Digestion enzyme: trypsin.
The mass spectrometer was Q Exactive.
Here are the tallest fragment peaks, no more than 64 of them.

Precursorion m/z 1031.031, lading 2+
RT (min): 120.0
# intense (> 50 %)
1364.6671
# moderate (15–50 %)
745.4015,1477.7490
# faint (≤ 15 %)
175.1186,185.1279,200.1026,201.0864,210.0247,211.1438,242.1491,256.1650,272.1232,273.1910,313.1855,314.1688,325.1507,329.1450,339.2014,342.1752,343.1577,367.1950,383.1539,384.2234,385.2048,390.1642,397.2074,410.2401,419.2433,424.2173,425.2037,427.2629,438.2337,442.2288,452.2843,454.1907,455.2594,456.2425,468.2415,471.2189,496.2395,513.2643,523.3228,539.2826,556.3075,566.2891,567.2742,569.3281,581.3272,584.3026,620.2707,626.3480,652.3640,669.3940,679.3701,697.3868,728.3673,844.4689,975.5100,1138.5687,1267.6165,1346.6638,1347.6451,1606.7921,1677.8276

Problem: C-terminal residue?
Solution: It is arginine (R).

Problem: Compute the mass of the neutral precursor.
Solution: 2060.047 Da. Working: subtract the proton mass 1.00728 from the m/z, then multiply by 2.

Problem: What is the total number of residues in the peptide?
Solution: Its length is 18 residues.

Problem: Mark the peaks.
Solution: 175.1186: y1 +R | 419.2433: y3 +LM | 745.4015: y6 +PTQ | 844.4689: y7 +V | 975.5100: y8 +M | 1138.5687: y9 +Y | 1267.6165: y10 +E | 1364.6671: y11 +P | 1477.7490: y12 +L | 1606.7921: y13 +E | 1677.8276: y14 +A | 256.1650: b3 +AAL | 384.2234: b4 +Q | 455.2594: b5 +A | 584.3026: b6 +E | 697.3868: b7 +L | 728.3673: y6-NH3 | 1346.6638: y11-H2O | 1347.6451: y11-NH3 | 367.1950: b4-NH3 | 438.2337: b5-NH3 | 566.2891: b6-H2O | 567.2742: b6-NH3 | 679.3701: b7-H2O | 427.2629: a5 | 556.3075: a6 | 669.3940: a7 | 185.1279: AL internal | 200.1026: QA internal | 201.0864: AE internal | 211.1438: LP internal | 242.1491: LQ internal | 313.1855: ALQ internal | 314.1688: AEL internal | 329.1450: QAE internal | 390.1642: PEY internal | 442.2288: LQAE internal | 620.2707: PEYMV internal

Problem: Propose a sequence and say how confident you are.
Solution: AALQAELPEYMVPTQLMR (very high, 99%)